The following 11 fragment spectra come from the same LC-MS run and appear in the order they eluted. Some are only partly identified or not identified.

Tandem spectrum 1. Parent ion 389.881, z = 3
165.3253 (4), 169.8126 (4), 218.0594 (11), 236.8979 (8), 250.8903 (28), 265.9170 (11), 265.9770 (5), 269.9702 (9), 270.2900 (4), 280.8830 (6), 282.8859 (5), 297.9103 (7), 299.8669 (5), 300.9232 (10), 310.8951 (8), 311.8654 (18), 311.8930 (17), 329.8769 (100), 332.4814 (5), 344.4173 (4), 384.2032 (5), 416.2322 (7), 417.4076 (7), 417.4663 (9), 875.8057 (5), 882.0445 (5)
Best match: not identified

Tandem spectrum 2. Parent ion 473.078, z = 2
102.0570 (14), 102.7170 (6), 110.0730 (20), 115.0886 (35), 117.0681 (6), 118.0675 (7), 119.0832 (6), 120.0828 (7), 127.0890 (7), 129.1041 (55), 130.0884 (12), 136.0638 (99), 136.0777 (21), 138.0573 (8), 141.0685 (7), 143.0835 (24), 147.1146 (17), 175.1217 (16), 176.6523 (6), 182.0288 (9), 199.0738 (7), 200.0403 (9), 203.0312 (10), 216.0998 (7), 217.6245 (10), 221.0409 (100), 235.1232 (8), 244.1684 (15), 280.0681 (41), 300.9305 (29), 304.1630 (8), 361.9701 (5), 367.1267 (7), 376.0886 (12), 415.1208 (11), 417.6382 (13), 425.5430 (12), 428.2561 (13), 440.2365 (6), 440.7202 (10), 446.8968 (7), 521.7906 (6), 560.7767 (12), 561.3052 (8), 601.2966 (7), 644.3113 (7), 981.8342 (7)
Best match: no reliable match

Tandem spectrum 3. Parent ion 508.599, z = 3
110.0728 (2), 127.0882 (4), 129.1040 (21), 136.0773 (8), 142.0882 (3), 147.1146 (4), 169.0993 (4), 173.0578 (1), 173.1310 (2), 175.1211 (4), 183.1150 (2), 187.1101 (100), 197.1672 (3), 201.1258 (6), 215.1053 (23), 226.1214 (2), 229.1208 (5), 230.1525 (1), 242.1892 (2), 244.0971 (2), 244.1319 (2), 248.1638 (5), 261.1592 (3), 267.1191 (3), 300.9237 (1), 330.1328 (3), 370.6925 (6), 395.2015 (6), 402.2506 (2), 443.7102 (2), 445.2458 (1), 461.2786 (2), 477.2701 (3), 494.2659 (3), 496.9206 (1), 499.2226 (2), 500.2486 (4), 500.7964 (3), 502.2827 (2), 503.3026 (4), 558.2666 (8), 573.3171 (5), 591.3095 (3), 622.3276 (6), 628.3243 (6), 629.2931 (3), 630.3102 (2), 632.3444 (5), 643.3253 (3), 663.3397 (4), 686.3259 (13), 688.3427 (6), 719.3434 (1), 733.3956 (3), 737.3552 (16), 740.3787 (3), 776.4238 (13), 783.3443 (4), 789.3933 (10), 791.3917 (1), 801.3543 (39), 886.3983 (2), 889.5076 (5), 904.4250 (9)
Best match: RQATGNYTETVQR, probability 75%
Marked peaks:
Y immonium	136.0773
y1	175.1211
y3	402.2506
y4	503.3026
b6	628.3243
y5	632.3444
y6	733.3956
b7	791.3917
Apparently also in the isolation window: KIISDTVNK [z=2] - y1 147.1146, b2 242.1892, y2 261.1592, y4 461.2786, y6 663.3397, y7 776.4238, y8 889.5076

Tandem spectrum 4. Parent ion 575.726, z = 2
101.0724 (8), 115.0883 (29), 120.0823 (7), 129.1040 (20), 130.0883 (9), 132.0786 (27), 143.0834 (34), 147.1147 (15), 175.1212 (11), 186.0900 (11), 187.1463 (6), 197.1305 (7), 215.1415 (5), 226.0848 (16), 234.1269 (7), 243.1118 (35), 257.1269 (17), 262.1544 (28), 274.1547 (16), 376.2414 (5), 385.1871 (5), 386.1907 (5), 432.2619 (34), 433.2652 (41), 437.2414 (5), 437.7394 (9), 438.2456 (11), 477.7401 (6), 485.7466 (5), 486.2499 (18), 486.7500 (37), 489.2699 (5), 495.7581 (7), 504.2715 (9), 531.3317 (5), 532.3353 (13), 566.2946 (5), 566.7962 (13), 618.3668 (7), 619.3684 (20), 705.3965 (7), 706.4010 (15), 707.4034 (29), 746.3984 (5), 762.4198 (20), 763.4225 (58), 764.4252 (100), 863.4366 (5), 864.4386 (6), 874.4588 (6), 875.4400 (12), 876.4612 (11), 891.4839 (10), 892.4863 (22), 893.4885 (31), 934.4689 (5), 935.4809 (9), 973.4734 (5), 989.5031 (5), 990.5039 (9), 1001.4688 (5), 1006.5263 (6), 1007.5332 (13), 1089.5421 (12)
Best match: no confident match

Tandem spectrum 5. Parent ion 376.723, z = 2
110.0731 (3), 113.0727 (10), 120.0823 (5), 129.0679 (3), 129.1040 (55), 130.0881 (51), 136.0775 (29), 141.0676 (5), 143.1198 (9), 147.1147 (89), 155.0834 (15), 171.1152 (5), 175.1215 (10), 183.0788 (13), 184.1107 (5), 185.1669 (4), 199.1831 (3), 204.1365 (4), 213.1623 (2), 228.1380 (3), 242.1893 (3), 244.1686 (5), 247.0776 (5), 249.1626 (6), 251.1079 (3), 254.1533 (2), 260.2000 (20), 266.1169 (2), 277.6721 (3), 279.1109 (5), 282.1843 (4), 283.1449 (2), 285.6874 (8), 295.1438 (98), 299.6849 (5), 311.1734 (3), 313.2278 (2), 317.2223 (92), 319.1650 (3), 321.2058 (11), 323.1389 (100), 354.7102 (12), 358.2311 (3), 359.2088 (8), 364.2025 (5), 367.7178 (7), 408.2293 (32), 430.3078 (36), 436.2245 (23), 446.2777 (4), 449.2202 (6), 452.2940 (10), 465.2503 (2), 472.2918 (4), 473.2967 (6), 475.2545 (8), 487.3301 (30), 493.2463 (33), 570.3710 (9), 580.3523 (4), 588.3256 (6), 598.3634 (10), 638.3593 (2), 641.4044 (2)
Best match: unknown

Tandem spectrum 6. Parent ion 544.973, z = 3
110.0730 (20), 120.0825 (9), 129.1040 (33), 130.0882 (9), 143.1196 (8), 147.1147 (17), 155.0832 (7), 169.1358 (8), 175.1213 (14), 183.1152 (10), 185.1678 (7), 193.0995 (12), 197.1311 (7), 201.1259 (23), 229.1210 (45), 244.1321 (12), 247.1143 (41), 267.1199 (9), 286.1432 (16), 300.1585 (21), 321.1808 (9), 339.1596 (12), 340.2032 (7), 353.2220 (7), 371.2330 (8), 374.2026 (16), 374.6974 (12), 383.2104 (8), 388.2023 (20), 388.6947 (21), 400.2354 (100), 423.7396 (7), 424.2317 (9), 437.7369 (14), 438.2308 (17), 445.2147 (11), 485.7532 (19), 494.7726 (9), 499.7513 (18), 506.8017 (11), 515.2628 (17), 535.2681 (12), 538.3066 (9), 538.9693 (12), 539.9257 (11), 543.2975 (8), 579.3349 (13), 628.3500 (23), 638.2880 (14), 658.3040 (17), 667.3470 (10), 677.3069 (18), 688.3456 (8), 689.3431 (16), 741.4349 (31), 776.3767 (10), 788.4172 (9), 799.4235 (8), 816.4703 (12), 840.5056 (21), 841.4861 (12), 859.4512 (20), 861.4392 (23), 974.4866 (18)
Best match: QAGDKGHVVLLDPAGR, probability 90%
Theoretical neutral mass: 1631.8744 Da
Marked peaks:
H immonium	110.0730
y1	175.1213
b7-NH3^2+	339.1596
y4-NH3	383.2104
b8-H2O^2+	388.2023
b8-NH3^2+	388.6947
y4	400.2354
b9-H2O^2+	437.7369
b9-NH3^2+	438.2308
b10-NH3^2+	494.7726
y5	515.2628
precursor-H2O^3+	538.9693
y6	628.3500
b7-NH3	677.3069
y7	741.4349
b8-NH3	776.3767
y8	840.5056

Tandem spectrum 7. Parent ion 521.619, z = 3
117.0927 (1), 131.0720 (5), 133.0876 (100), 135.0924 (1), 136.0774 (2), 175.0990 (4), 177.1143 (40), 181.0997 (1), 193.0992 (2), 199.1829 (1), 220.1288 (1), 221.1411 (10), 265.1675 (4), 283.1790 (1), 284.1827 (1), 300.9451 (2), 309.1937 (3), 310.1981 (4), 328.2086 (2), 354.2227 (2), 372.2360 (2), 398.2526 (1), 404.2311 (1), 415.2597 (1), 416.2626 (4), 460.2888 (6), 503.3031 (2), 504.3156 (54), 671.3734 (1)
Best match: no peptide assigned

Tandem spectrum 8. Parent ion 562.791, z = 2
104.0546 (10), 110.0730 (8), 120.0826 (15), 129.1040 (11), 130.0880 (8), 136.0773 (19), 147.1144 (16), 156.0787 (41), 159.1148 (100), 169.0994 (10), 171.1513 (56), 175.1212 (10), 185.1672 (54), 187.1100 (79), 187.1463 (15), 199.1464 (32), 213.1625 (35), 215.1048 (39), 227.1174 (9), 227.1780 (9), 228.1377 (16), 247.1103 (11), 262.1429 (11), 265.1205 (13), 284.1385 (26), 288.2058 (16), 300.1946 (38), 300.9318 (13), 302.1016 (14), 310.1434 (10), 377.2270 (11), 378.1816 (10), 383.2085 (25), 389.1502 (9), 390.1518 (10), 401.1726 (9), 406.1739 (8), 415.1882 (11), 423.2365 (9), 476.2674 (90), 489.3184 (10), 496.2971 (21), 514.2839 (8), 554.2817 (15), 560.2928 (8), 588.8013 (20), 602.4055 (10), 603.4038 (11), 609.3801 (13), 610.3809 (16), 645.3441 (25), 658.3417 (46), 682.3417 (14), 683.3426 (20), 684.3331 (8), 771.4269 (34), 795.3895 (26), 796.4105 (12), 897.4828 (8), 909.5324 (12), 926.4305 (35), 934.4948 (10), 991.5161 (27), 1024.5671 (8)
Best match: VVMGFDPGFR, probability 65%
Marked peaks:
M immonium	104.0546
F immonium	120.0826
a2	171.1513
y1	175.1212
b2	199.1464
y4	476.2674
y7	795.3895
y8	926.4305
Apparently also in the isolation window: SVLVLGGAGYIGSHMVK [z=3] - y1 147.1144, b2 187.1100, b3 300.1946, y3 377.2270, y4 514.2839, y6 658.3417, y7 771.4269, y8 934.4948, y9 991.5161

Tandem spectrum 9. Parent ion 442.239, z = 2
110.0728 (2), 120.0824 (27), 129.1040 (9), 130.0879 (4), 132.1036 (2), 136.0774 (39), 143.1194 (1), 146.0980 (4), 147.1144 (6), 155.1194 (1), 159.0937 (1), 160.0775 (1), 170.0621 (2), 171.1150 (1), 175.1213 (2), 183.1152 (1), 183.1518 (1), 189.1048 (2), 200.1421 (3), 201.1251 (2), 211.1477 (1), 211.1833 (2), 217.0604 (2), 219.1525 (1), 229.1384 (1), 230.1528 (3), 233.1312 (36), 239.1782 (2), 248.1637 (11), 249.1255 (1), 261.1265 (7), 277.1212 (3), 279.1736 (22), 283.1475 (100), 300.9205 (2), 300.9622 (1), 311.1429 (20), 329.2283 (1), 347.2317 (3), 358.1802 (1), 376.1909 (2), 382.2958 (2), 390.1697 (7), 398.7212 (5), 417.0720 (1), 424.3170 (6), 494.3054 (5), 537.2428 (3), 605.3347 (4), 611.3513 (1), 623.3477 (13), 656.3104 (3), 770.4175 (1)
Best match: unidentified

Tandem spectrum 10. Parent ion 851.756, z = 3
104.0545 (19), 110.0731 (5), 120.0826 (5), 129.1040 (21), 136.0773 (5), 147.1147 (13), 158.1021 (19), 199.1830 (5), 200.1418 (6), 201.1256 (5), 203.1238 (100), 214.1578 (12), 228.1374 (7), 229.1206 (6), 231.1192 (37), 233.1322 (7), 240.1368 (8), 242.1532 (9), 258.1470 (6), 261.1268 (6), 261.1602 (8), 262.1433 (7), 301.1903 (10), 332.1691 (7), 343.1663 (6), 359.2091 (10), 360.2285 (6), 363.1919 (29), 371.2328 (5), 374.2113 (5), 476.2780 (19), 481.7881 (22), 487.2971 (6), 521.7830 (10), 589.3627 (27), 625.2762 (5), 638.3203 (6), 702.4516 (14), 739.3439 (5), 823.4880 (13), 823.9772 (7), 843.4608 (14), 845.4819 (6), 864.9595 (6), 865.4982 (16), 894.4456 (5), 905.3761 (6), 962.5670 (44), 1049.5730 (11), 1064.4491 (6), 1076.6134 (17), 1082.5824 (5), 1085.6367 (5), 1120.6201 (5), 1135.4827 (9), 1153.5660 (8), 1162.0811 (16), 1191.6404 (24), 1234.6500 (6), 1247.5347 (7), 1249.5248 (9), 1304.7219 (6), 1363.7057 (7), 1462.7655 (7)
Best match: unassigned

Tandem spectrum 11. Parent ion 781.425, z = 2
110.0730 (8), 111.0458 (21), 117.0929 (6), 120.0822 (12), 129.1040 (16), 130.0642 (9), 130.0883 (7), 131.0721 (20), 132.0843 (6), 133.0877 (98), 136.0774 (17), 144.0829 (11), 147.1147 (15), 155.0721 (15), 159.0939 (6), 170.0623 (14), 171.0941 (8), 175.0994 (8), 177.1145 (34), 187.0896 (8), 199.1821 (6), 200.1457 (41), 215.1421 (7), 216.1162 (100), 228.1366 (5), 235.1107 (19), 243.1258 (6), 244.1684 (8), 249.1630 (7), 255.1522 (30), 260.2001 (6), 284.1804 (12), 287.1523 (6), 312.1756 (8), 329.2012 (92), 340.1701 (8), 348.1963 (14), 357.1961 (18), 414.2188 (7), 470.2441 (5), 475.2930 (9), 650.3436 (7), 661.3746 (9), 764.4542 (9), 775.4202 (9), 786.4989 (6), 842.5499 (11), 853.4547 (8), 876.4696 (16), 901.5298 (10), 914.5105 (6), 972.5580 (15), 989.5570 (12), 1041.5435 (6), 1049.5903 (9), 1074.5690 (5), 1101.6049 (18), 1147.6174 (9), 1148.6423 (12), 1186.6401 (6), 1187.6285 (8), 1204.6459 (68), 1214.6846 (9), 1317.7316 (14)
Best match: unidentified

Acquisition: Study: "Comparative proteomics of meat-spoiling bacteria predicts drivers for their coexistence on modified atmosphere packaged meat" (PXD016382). Sample conditions: material: bacterial cells; medium: meat simulation medium; time: exponential growth phase. The digesting enzyme was trypsin. Peptides were fragmented with HCD and the spectra were recorded on Q Exactive HF-X.